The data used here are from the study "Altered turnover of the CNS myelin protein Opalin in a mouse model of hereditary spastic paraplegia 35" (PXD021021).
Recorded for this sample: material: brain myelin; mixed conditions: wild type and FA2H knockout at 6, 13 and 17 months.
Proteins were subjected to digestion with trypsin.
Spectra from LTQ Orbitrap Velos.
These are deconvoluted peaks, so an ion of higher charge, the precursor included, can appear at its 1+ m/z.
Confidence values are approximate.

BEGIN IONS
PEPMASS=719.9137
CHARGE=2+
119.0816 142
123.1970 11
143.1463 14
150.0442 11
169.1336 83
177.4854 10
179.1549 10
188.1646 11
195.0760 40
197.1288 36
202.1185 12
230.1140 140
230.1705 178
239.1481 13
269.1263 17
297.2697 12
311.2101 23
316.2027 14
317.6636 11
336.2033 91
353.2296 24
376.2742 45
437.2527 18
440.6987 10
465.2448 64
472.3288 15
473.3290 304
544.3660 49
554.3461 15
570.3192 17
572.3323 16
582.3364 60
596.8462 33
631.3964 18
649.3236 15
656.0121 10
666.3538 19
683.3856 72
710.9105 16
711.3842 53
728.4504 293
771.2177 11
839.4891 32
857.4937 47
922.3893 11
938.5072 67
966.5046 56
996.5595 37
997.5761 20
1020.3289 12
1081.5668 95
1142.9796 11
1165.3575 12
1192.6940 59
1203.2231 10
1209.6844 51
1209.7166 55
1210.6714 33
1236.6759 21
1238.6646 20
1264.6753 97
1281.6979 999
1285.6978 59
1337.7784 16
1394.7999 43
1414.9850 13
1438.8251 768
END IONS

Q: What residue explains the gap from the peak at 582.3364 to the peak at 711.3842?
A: It works out to 129.0478, which fits glutamate (E) (residue mass 129.0426).

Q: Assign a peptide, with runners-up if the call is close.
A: TQPVREPSAPK[TMT6plex]
ID confidence: confident
Also possible: none in contention

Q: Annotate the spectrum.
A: 1438.8251: parent; 473.3290: y2; 728.4504: y5; 230.1705: whole tag; 230.1140: b2; 683.3856: a6; 938.5072: a9; 582.3364: b5; 1192.6940: y9-NH3; 966.5046: b9; 1209.7166: y9; 711.3842: b6; 544.3660: y3; 857.4937: y6; 376.2742: y1; 996.5595: y7-NH3; 596.8462: y9-NH3^2; 839.4891: y6-H2O; 353.2296: int PVR; 666.3538: int PVREPS; 631.3964: y4; 710.9105: parent-H2O^2; 1337.7784: y10; 202.1185: a2

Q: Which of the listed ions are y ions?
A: y1, y2, y3, y4, y5, y6, y9 and y10.

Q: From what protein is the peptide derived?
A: Neural cell adhesion molecule 1 (Ncam1, P13595), residues 596 to 606.